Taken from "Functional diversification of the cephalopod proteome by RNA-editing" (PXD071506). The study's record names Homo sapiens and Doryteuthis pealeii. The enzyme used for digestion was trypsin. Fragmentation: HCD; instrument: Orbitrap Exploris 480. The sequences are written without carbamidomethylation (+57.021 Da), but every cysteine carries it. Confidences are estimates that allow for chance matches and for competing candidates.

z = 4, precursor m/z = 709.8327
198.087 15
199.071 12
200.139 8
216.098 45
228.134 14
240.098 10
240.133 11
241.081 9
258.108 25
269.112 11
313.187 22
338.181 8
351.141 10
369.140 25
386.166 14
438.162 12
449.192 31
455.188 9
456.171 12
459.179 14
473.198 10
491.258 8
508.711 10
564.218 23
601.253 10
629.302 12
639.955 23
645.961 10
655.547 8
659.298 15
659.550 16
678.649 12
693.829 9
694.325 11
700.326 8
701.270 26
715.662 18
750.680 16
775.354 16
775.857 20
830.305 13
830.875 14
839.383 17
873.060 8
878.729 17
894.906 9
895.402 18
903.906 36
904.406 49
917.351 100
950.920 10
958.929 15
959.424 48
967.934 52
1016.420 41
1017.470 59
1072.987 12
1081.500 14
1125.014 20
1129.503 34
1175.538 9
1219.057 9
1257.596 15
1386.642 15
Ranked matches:
#1 AIQSSTSQVQEQYEKLVSEHDNCR (confidence 99%)
Elemental formula: C116H186N36O45S
Matched intensity: 76%
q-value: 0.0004
Peaks accounted for: 449.192 (y3); 564.218 (y4); 701.270 (y5); 351.141 (y5++); 917.351 (y7); 459.179 (y7++); 1016.420 (y8); 508.711 (y8++); 1129.503 (y9); 1257.596 (y10); 629.302 (y10++); 1386.642 (y11); 693.829 (y11++); 775.354 (y12++); 839.383 (y13++); 903.906 (y14++); 967.934 (y15++); 1017.470 (y16++); 678.649 (y16+++); 1081.500 (y17++); 1125.014 (y18++); 1175.538 (y19++); 1219.057 (y20++); 313.187 (b3); 830.875 (y13-NH3++); 894.906 (y14-H2O++); 958.929 (y15-H2O++); 959.424 (y15-NH3++); 1072.987 (y17-NH3++); 198.087 (int(QS-H2O)); 200.139 (int(QV-CO)); 216.098 (int(QS)); 228.134 (int(QV)); 240.098 (int(QE-H2O)); 258.108 (int(QE)); 386.166 (int(QEQ)); 694.325 (y11++ isotope); 775.857 (y12++ isotope); 895.402 (y14-H2O++ isotope); 904.406 (y14++ isotope)